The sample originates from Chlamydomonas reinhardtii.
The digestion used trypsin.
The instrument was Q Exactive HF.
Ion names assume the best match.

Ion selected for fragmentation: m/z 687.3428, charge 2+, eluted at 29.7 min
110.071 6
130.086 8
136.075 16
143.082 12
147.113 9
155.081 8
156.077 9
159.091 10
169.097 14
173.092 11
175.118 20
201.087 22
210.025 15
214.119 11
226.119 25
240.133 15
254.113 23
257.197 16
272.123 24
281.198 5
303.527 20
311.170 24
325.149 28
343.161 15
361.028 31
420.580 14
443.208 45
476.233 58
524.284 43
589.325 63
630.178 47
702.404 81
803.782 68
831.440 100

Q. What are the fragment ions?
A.
mz,ion
147.113,y(1)+ +K
476.233,y(4)+ +EAE
589.325,y(5)+ +I
702.404,y(6)+ +L
831.440,y(7)+ +E
201.087,b(2)+ +EA
272.123,b(3)+ +A
343.161,b(4)+ +A
130.086,y(1)-NH3+
254.113,b(3)-H2O+
325.149,b(4)-H2O+
173.092,a(2)+
143.082,internal AA
214.119,internal AAA

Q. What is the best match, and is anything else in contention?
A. {"EAAAAEELIEAEK": 0.99}

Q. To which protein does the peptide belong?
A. Uncharacterized protein (CHLRE_06g278255v5, A0A2K3DPC8), residues 375 to 387.

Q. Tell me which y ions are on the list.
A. y1, y4, y5, y6 and y7.

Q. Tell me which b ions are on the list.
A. b2, b3 and b4.